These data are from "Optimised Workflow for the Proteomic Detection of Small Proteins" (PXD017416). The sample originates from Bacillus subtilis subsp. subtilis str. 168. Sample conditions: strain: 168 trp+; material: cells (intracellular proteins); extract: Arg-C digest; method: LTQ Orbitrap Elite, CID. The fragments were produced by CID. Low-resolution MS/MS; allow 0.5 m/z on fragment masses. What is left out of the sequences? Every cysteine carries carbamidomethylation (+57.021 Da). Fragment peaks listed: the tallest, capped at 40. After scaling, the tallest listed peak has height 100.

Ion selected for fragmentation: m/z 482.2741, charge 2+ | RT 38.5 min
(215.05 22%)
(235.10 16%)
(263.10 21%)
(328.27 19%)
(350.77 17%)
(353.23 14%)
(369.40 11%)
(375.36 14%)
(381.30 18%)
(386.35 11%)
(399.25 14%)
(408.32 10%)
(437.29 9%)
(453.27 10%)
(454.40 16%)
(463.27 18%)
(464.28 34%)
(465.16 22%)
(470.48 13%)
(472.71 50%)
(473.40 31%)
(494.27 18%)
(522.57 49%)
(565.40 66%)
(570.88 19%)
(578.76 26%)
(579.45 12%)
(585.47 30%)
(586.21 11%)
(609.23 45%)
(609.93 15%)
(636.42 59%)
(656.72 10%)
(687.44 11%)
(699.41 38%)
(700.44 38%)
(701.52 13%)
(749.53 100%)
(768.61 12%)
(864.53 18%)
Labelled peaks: y4 (494.27); y5 (565.40); y6 (636.42); y7 (749.53); y7++ (375.36); y8 (864.53); b2 (215.05); b3 (328.27); b4 (399.25); b4-H2O (381.30); prec-H2O++ (473.40)
Peptide call: VDLAAYIAK 0.99
Mods: none
Formula: C45H74N10O13
Precursor error: -10.4 ppm
Bonds covered: 5 of 8
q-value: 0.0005
Protein: Glyceraldehyde-3-phosphate dehydrogenase 1 (gapA, P09124)
Residues: 324-332
Taxon: Bacillus subtilis
Measured neutral mass: 962.534 Da
Termini: one end was not made by the enzyme
Order taken from the database: Y6-K9